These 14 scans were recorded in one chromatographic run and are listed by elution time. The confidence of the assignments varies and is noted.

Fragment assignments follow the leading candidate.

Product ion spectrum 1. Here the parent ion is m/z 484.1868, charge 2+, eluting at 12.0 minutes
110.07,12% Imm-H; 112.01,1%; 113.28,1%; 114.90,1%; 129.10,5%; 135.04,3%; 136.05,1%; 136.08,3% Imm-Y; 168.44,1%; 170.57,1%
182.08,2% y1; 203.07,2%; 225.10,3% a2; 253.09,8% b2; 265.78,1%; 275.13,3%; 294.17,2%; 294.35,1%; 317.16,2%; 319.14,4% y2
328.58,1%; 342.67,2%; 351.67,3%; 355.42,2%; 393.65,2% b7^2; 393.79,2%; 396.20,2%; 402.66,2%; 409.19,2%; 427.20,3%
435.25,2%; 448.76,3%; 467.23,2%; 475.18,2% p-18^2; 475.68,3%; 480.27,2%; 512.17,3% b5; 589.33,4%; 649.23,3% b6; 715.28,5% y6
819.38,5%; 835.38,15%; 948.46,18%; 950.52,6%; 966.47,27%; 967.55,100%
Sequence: DHGSDHHY (confident, 98%)
Mods: none; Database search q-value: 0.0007; Observed mass: 966.359 Da

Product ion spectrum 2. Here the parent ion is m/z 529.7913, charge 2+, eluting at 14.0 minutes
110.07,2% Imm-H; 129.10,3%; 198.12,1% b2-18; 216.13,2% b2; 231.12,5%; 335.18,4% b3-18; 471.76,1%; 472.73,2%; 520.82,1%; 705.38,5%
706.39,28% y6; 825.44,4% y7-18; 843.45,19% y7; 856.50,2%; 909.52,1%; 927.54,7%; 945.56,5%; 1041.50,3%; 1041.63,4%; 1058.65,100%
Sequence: SKHPAVRTY (probable, 90%)
Mods: none; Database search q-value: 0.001; Observed mass: 1057.568 Da

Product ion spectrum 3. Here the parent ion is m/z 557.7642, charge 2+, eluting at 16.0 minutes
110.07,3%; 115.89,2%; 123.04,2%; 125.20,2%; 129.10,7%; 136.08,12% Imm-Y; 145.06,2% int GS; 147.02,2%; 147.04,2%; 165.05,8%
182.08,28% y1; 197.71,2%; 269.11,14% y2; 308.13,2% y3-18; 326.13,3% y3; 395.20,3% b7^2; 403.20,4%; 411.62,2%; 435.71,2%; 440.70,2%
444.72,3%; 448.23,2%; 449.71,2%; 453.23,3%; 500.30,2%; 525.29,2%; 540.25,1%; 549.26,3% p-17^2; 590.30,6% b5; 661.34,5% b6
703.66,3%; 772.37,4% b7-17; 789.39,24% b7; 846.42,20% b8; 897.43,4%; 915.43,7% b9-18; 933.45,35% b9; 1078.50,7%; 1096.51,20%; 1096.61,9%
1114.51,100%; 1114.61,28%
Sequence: KKMSDAQGSY (confident, 99%)
Mods: none; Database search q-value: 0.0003; Observed mass: 1113.514 Da

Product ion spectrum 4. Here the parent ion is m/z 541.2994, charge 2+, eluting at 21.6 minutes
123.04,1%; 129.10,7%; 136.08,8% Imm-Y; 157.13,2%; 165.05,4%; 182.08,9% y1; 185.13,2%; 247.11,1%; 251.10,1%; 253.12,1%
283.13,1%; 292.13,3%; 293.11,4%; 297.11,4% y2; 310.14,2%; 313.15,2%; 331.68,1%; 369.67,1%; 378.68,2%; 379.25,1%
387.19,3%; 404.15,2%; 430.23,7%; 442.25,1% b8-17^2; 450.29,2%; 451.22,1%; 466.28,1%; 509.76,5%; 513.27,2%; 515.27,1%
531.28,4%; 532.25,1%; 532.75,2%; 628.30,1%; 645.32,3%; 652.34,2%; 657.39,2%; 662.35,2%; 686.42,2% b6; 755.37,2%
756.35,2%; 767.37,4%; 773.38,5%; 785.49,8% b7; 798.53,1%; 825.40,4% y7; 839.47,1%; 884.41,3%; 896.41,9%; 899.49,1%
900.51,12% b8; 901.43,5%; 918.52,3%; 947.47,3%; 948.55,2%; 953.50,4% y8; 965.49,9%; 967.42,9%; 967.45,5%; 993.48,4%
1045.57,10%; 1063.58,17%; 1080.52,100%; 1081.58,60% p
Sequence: KKSKDVVDY (probable, 90%)
Mods: none; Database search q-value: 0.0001; Observed mass: 1080.584 Da

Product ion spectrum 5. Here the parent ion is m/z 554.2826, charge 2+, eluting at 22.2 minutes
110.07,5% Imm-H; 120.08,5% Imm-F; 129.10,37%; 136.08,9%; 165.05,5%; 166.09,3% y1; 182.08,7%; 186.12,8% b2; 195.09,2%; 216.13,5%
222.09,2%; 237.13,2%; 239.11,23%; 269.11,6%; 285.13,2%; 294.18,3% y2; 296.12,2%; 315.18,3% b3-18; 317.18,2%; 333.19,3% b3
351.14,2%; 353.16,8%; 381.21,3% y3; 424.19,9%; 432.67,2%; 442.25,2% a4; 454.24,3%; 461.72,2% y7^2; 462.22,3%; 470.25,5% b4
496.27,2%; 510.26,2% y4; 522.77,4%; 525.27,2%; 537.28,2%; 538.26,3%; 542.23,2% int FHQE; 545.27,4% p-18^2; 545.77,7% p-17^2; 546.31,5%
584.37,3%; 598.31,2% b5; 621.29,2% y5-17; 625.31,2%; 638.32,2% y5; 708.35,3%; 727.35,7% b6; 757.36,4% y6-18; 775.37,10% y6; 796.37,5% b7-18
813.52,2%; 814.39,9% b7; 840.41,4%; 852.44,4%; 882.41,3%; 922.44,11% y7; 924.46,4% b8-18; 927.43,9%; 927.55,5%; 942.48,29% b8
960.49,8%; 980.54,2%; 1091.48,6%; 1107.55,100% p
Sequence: GKFHQESKF (confident, 99%)
Mods: none; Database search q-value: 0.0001; Observed mass: 1106.551 Da
Probably co-isolated: KKVLDTKNY [z=2] - y1 182.08, y2 296.12, y4 525.27, b5 584.37, b7 813.52, y7 852.44, y8 980.54

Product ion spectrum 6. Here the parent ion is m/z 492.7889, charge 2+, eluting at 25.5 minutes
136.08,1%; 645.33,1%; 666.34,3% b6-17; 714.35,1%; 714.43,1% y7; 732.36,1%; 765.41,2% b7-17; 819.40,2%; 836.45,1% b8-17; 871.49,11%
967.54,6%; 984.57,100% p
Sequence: NRANRAVAI (possible, 60%) / another sequence or form (possible, 40%)
Observed mass: 983.563 Da

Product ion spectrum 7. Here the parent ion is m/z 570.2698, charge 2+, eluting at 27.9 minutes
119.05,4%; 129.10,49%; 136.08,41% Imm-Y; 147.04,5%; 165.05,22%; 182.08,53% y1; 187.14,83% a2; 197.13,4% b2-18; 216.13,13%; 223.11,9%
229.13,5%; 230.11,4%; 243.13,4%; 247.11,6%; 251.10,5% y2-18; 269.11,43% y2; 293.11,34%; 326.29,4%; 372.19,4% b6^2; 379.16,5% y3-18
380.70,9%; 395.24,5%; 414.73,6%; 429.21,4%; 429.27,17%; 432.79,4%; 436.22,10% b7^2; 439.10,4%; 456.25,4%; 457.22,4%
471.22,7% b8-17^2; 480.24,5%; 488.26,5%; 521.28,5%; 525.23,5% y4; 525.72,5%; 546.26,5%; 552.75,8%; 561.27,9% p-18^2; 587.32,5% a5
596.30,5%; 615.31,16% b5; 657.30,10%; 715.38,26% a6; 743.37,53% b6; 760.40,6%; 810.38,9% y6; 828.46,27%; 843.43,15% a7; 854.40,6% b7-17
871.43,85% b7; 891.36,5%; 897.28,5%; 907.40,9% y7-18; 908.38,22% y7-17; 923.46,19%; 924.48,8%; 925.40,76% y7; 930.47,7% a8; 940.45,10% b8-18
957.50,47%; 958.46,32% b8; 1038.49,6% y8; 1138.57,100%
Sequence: TLDREQQSY (confident, 99%)
Mods: none; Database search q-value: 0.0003; Observed mass: 1138.525 Da

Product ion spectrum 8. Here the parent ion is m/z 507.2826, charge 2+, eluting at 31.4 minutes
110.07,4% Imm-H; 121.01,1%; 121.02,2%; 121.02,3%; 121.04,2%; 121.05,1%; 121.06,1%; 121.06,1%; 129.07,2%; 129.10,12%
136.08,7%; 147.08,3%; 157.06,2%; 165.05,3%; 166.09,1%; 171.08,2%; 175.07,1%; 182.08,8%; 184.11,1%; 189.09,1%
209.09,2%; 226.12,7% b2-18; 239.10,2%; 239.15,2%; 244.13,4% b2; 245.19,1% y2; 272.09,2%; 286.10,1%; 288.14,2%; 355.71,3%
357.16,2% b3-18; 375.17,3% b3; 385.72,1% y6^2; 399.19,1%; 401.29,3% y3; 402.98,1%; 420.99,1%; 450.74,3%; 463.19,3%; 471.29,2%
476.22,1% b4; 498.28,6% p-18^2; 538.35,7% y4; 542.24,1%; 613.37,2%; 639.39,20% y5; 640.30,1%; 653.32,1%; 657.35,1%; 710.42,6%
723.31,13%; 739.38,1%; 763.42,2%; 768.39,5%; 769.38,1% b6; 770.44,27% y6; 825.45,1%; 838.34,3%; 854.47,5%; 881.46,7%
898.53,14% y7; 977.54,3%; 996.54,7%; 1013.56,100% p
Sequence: DKMTHRIL (confident, 99%)
Mods: none; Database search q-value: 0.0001; Observed mass: 1012.551 Da

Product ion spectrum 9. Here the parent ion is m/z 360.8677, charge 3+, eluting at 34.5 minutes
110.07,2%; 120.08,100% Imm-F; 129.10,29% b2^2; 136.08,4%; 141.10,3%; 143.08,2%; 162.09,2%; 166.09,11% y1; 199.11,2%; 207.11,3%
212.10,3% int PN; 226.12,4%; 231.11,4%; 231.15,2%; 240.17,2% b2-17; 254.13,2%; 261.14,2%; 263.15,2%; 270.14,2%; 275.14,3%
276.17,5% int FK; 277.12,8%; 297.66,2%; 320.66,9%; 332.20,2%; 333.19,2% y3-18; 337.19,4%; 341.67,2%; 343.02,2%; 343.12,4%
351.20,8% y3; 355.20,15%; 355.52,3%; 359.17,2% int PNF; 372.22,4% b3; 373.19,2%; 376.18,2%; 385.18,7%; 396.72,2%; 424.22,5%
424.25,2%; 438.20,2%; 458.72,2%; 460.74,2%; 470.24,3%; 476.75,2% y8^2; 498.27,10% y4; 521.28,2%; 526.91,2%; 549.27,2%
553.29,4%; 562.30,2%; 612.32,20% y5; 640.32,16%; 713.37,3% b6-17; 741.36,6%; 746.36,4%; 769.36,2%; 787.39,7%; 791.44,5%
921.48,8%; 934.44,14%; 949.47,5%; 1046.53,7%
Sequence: KKDPNFKGF (confident, 99%)
Mods: none; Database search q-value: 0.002; Observed mass: 1079.581 Da

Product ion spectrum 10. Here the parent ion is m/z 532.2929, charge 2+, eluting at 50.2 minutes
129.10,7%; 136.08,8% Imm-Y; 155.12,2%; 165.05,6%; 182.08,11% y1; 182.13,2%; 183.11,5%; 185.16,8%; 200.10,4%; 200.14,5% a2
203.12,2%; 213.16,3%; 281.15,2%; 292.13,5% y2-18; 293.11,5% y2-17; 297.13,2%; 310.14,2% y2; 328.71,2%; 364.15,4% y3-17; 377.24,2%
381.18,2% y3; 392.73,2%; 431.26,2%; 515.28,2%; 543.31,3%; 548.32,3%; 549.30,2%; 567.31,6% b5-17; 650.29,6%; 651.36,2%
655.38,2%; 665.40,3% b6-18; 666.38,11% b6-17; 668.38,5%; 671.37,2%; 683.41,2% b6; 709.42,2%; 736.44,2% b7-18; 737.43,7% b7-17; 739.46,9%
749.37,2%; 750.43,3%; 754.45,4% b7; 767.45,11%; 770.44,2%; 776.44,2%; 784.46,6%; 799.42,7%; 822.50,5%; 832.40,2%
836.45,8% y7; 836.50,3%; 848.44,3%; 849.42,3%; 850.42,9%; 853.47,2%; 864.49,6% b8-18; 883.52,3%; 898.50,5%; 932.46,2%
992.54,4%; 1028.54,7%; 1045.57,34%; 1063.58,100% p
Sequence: QVDKIVAQY (confident, 99%)
Mods: none; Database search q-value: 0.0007; Observed mass: 1062.571 Da

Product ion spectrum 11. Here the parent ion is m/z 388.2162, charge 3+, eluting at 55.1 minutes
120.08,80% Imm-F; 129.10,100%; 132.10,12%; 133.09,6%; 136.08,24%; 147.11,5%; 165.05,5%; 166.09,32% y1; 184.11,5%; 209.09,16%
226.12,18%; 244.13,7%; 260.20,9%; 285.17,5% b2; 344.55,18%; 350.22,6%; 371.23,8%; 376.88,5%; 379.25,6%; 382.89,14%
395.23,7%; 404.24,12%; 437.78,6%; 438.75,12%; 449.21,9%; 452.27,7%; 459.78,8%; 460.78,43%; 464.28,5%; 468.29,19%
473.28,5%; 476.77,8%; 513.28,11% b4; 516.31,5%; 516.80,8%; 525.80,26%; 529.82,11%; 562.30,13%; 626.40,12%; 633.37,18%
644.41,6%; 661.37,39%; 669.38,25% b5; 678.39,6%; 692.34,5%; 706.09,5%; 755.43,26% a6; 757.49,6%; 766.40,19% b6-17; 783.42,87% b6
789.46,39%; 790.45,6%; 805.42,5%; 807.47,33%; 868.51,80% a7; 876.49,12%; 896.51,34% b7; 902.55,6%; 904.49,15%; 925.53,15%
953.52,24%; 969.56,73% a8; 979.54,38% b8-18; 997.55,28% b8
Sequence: RQLDRNLTF (confident, 99%)
Mods: none; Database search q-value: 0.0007; Observed mass: 1161.627 Da
Probably co-isolated: DKYERLVKL [z=3] - y1 132.10, b2 244.13, y2 260.20, b5 692.34, y6 757.49, b6 805.42, b7 904.49

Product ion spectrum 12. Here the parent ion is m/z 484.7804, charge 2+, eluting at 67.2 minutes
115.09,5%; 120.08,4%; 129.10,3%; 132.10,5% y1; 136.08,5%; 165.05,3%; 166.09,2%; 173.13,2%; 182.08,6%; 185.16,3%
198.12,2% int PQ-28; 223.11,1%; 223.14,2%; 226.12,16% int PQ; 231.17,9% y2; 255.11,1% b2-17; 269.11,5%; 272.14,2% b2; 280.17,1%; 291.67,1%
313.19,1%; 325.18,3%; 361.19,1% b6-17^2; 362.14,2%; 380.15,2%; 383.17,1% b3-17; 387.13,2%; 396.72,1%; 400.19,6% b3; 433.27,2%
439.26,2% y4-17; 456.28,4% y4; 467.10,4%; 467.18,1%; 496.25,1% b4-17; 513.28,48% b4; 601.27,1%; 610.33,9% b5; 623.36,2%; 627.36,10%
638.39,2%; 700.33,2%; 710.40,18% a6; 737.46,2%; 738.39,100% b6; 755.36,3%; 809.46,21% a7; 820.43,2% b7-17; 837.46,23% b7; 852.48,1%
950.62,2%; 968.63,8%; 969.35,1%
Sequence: DRQLPQVL (confident, 99%)
Mods: none; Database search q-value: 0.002; Observed mass: 967.546 Da

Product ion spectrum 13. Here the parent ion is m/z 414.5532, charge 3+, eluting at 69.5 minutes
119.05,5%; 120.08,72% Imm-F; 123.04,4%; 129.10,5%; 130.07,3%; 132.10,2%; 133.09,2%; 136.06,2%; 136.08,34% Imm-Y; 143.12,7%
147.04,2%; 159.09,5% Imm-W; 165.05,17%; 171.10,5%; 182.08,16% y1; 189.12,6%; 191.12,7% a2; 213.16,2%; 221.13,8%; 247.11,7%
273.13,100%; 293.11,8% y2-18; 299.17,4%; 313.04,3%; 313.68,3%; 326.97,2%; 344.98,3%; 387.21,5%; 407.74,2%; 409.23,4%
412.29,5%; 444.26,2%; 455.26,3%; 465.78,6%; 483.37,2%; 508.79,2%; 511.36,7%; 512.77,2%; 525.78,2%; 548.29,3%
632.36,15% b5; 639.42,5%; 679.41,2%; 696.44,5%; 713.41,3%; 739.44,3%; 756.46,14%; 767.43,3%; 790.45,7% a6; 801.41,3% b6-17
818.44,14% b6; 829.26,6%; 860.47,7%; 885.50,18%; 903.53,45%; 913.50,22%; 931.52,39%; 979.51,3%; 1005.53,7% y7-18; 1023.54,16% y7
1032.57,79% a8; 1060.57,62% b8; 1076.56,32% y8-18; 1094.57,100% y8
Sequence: FATRRWIEY (confident, 99%)
Mods: none; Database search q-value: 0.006; Observed mass: 1240.638 Da

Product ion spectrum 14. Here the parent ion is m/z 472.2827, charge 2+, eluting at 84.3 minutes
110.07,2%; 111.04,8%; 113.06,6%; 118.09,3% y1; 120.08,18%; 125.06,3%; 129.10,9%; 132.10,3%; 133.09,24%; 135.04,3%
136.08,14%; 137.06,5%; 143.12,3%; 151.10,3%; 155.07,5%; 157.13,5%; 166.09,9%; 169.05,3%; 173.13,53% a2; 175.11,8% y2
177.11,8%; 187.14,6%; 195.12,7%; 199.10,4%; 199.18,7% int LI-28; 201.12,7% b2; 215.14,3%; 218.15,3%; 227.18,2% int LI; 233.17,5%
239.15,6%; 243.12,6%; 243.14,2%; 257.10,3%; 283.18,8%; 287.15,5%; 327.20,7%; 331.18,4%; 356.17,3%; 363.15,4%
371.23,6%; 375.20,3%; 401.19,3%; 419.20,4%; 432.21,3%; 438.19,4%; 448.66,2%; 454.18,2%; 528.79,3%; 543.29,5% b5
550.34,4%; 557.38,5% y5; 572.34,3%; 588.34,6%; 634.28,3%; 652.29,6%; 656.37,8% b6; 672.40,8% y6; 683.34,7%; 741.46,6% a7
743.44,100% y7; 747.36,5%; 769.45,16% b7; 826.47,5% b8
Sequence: SLADRLIGV (confident, 99%)
Mods: none; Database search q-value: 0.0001; Observed mass: 942.551 Da

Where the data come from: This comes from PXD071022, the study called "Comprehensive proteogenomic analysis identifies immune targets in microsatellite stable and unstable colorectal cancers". Sample from Homo sapiens. Sample conditions: material: primary tumor tissue (colon); clinical group: colorectal adenocarcinoma; extract: HLA class I peptides (W6/32 immunoprecipitation). Was there a digestion step? No, the peptides were measured without protease treatment. Instrument used: Orbitrap Ascend.